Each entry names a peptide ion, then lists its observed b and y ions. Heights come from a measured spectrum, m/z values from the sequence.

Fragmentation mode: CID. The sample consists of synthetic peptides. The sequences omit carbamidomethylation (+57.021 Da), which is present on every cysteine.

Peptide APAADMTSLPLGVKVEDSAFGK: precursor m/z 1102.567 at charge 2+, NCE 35
351.2027 3 y_3+
422.2398 2 y_4+
426.1983 3 b_5+
509.2718 14 y_5+
557.2388 1 b_6+
568.8010 4 y_11++
624.2988 4 y_6+
625.3430 2 y_12++
658.2865 3 b_7+
673.8694 3 y_13++
745.3185 2 b_8+
753.3414 5 y_7+
824.4512 3 y_16++
852.4098 6 y_8+
858.4026 10 b_9+
889.9715 19 y_17++
927.4693 1 b_19++
947.4850 3 y_18++
980.5048 16 y_9+
983.0035 14 y_19++
1001.0035 2 b_20++
1018.5221 14 y_20++
1029.5143 2 b_21++
1067.0485 8 y_21++
1068.5394 3 b_11+
1079.5731 3 y_10+
1136.5946 10 y_11+
1224.6293 4 b_13+
1249.6787 3 y_12+
1346.7314 100 y_13+
1352.7242 2 b_14+
1451.7926 4 b_15+
1459.8156 9 y_14+
1546.8475 11 y_15+
1580.8352 4 b_16+
1647.8953 8 y_16+
1695.8622 14 b_17+
1778.9357 3 y_17+
1853.9314 3 b_19+
1893.9626 1 y_18+

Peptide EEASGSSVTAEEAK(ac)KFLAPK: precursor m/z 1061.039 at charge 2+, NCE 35
315.2027 7 y_3+
330.1296 5 b_3+
417.1616 2 b_4+
428.2867 7 y_4+
474.1831 2 b_5+
561.2151 3 b_6+
575.3552 20 y_5+
601.8426 1 y_10++
637.3611 2 y_11++
648.2471 4 b_7+
687.8850 5 y_12++
703.4501 22 y_6+
737.4192 3 y_13++
747.3156 6 b_8+
773.8652 4 b_15++
780.9352 11 y_14++
824.4512 14 y_15++
847.3994 3 b_16++
848.3632 8 b_9+
852.9620 25 y_16++
873.5557 27 y_7+
896.4780 35 y_17++
903.9415 4 b_17++
919.4003 7 b_10+
931.9965 53 y_18++
939.4600 4 b_18++
944.5928 31 y_8+
987.9864 7 b_19++
996.5178 30 y_19++
1048.4429 10 b_11+
1073.6354 27 y_9+
1177.4855 5 b_12+
1202.6780 49 y_10+
1248.5226 5 b_13+
1273.7151 47 y_11+
1374.7627 100 y_12+
1418.6282 9 b_14+
1473.8312 24 y_13+
1546.7231 6 b_15+
1560.8632 16 y_14+
1647.8953 4 y_15+
1693.7915 6 b_16+
1704.9166 7 y_16+
1791.9487 1 y_17+
1806.8756 29 b_17+
1877.9127 59 b_18+
1974.9655 3 b_19+

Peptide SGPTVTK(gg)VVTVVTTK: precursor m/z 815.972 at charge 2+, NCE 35
242.1135 2 b_3+
248.1605 4 y_2+
343.1612 3 b_4+
349.2082 15 y_3+
374.2342 1 y_7++
393.2112 1 b_7++
423.7684 31 y_8++
442.2296 8 b_5+
448.2766 22 y_4+
492.2797 2 b_9++
542.8035 5 b_10++
543.2773 6 b_6+
544.8373 2 y_9++
547.3450 12 y_5+
595.3611 7 y_10++
641.8719 5 b_12++
644.8954 6 y_11++
648.3926 34 y_6+
692.3958 2 b_13++
695.4192 4 y_12++
742.9196 1 b_14++
743.9456 75 y_13++
747.4611 34 y_7+
772.4564 14 y_14++
785.4152 24 b_7+
846.5295 35 y_8+
884.4836 18 b_8+
983.5520 23 b_9+
1084.5997 7 b_10+
1088.6674 28 y_9+
1183.6681 18 b_11+
1189.7151 100 y_10+
1282.7366 18 b_12+
1288.7834 14 y_11+
1383.7842 5 b_13+
1389.8312 6 y_12+
1484.8319 4 b_14+

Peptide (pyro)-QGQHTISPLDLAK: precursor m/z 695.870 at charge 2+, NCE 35
218.1499 5 y_2+
297.1194 1 b_3+
331.2340 24 y_3+
416.7010 5 b_8++
428.7606 2 y_8++
434.1783 24 b_4+
446.2609 8 y_4+
473.2431 2 b_9++
530.7565 3 b_10++
535.2260 44 b_5+
547.8138 15 y_10++
559.3450 2 y_5+
587.2986 4 b_11++
611.8431 2 y_11++
622.8171 2 b_12++
640.3539 2 y_12++
648.3100 39 b_6+
656.3978 40 y_6+
735.3420 21 b_7+
743.4298 100 y_7+
856.5139 60 y_8+
945.4789 9 b_9+
957.5615 58 y_9+
1060.5059 49 b_10+
1094.6205 3 y_10+
1173.5898 15 b_11+
1244.6270 22 b_12+

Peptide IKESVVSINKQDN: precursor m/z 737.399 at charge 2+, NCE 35
242.1863 3 b_2+
371.2289 5 b_3+
372.2185 2 b_7++
376.1463 3 y_3+
458.2609 2 b_4+
485.7820 3 b_9++
504.2412 8 y_4+
508.7722 3 y_9++
549.8295 2 b_10++
557.3293 14 b_5+
613.8588 9 b_11++
618.2842 18 y_5+
656.3978 24 b_6+
671.3723 100 b_12++
680.8570 20 y_12++
731.3682 2 y_6+
743.4298 2 b_7+
818.4003 37 y_7+
856.5139 13 b_8+
917.4687 27 y_8+
970.5568 5 b_9+
1016.5371 3 y_9+
1098.6517 5 b_10+
1103.5691 9 y_10+
1226.7103 2 b_11+
1232.6117 11 y_11+

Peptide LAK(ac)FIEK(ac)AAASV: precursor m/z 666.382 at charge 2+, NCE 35
205.1183 7 y_2+
276.1554 6 y_3+
347.1925 4 y_4+
355.2340 6 b_3+
418.2296 7 y_5+
457.7709 1 b_7++
493.2895 11 b_8++
502.3024 5 b_4+
528.8080 42 b_9++
564.3266 64 b_10++
574.3215 1 y_10++
588.3351 11 y_6+
607.8426 100 b_11++
609.8401 3 y_11++
615.3865 27 b_5+
717.3777 25 y_7+
744.4291 11 b_6+
830.4618 4 y_8+
914.5346 15 b_7+
977.5302 4 y_9+
985.5717 16 b_8+
1056.6088 21 b_9+
1127.6459 37 b_10+

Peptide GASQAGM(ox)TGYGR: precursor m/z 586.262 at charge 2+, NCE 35
175.1190 6 y_1+
216.0979 15 b_3+
232.1404 16 y_2+
344.1565 6 b_4+
395.2037 14 y_3+
414.6871 15 y_8++
415.1936 31 b_5+
452.2252 19 y_4+
472.2150 6 b_6+
478.7164 28 y_9++
522.2324 77 y_10++
553.2729 38 y_5+
557.7509 8 y_11++
619.2504 10 b_7+
700.3083 10 y_6+
720.2981 7 b_8+
757.3298 100 y_7+
777.3196 5 b_9+
828.3669 61 y_8+
940.3829 14 b_10+
956.4254 6 y_9+
997.4044 6 b_11+
1043.4575 3 y_10+

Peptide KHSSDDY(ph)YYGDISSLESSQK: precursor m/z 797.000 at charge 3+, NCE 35
275.1714 2 y_2+
289.6426 2 y_5++
362.2034 7 y_3+
433.2167 2 y_8++
440.2252 2 b_4+
449.2354 15 y_4+
457.1580 2 b_7++
489.7588 3 y_9++
538.6897 4 b_8++
547.2722 1 y_10++
555.2521 4 b_5+
575.7830 3 y_11++
578.2780 25 y_5+
620.2213 22 b_9++
648.7321 12 b_10++
657.3146 9 y_12++
670.2791 3 b_6+
691.3621 18 y_6+
706.2455 61 b_11++
738.8463 4 y_13++
762.7876 100 b_12++
778.3941 56 y_7+
806.3036 6 b_13++
849.8196 12 b_14++
860.3611 1 y_14++
865.4261 76 y_8+
906.3616 28 b_15++
913.3088 4 b_7+
917.8746 2 y_15++
970.8829 60 b_16++
975.3881 2 y_16++
978.5102 9 y_9+
1014.3989 25 b_17++
1018.9041 3 y_17++
1057.9149 7 b_18++
1062.4200 2 y_18++
1076.3721 9 b_8+
1093.5371 4 y_10+
1121.9442 22 b_19++
1130.9496 2 y_19++
1150.5586 14 y_11+
1239.4354 4 b_9+
1296.4569 3 b_10+
1313.6219 3 y_12+
1411.4838 3 b_11+